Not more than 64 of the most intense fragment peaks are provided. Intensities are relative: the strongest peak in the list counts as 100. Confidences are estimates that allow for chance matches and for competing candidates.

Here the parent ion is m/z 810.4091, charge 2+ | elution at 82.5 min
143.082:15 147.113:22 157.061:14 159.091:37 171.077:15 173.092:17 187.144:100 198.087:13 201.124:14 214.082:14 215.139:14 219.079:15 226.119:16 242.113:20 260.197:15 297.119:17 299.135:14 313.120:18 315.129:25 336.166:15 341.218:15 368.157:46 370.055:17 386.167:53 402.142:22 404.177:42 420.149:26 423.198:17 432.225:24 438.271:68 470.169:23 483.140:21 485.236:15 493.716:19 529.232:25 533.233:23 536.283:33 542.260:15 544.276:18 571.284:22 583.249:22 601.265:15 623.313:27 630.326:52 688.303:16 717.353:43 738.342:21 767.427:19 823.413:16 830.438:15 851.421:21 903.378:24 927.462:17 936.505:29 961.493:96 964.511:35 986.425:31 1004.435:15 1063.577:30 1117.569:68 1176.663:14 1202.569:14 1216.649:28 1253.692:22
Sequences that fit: {"SGSTAVGVMISPTHIY": 0.90}
Molecular formula: C71H114N18O23S
Theoretical neutral mass: 1618.8025 Da
Error: +0.7 ppm
Intensity explained: 31%
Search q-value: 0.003
Protein: Protein phosphatase 1B (Ppm1b, P35815)
Protein positions: 130-145
Species: Rattus norvegicus
Identified fragments:
432.225 y3 +HIY
630.326 y5 +PT
717.353 y6 +S
830.438 y7 +I
961.493 y8 +M
1117.569 y10 +GV
1216.649 y11 +V
404.177 b5
214.082 b3-H2O
315.129 b4-H2O
386.167 b5-H2O
485.236 b6-H2O
542.260 b7-H2O
336.166 int. PTH
423.198 int. SPTH

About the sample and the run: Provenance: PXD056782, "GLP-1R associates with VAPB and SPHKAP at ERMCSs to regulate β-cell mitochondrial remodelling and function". The biological material was derived from Rattus norvegicus. Anti-FLAG bead pull-down of SNAP/FLAG-hGLP-1R from INS-1 832/3 lysates; on-bead trypsin digestion in 1 M urea, C18 desalting; nano-LC on 75 cm C18 column, 90 min gradient; Q Exactive positive-mode DDA top-12 HCD. The sample: material: beta cell line (insulinoma cells); extract: anti-FLAG co-immunoprecipitate, on-bead tryptic digest. Cleaved with trypsin. Recorded with HCD fragmentation (instrument: Q Exactive).